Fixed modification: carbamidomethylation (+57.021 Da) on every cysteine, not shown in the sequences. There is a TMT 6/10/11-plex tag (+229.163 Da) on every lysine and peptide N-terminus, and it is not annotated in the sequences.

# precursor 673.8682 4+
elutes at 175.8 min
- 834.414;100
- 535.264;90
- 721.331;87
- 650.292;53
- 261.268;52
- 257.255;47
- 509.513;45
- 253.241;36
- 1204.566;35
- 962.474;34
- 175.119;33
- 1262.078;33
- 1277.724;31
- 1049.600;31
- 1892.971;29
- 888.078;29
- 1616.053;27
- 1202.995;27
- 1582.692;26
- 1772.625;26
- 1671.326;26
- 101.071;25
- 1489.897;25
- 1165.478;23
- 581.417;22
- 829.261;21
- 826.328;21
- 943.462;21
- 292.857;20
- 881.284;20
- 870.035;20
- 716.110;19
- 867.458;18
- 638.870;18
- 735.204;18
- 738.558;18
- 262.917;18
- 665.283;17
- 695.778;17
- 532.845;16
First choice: KAEFDINVLNQQLADMTQR (prob. 0.99)
Elemental formula: C111[13C]8H196N30[15N]2O36S
Intensity explained: 40%
Organism: Mytilus galloprovincialis
Labelled peaks:
y1: 175.119
y4: 535.264
y5: 650.292
y6: 721.331
y7: 834.414
y8: 962.474
y10: 1204.566
b5: 1049.600
b7²⁺: 638.870
imm. Q: 101.071

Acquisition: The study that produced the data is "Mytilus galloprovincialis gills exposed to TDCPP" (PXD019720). The sample material stems from Mytilus galloprovincialis. Sample details: run type: fraction series; material: gills; mixed conditions: control, solvent control (acetone) and TDCPP 10 µg/L at 7 and 28 days; extract: high pH reversed-phase peptide fraction; fraction: fraction 7. Protease for the digest: trypsin. The instrument was LTQ Orbitrap Elite.